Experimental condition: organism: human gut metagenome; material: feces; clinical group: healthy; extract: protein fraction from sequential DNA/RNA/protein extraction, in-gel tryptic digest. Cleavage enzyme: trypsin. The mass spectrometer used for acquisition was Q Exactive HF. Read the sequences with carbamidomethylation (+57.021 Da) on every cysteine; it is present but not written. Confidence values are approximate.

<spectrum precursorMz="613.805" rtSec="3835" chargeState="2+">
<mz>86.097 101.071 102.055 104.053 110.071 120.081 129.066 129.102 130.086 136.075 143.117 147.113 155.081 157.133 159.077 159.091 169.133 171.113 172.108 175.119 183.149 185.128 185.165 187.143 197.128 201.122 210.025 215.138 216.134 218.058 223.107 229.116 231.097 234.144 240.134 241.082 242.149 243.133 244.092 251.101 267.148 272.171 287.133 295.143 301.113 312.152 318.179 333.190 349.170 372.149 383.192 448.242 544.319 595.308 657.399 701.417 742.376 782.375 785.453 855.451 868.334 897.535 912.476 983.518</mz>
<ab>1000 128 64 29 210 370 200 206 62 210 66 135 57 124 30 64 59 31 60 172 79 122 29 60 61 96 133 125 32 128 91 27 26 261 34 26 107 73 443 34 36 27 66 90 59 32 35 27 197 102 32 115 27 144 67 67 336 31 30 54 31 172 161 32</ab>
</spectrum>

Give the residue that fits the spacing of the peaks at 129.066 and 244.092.
The distance between the peaks is 115.026, which fits the residue mass of aspartate (D), 115.027.

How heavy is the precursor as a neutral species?
In daltons, 1225.595, from (m/z − 1.00728) × 2.

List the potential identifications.
AGDAGIFFVDSK
Assignment confidence: 0.99

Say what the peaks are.
86.097 immonium L/I
244.092 b3
120.081 immonium F
742.376 y6
234.144 y2
129.102 y1-H2O
129.066 b2
349.170 y3
912.476 y8
595.308 y5
147.113 y1
101.071 a2
448.242 y4
242.149 internal-AGI
372.149 b5
295.143 internal-FF
143.117 internal-GI-CO
130.086 y1-NH3
301.113 internal-GDAG
267.148 internal-FF-CO
318.179 internal-GIF
216.134 y2-H2O
983.518 y9
171.113 internal-GI

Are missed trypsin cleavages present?
The peptide contains none.

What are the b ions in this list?
b2, b3 and b5.

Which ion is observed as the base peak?
For m/z 86.097, the assignment is immonium L/I: the immonium ion of leucine or isoleucine.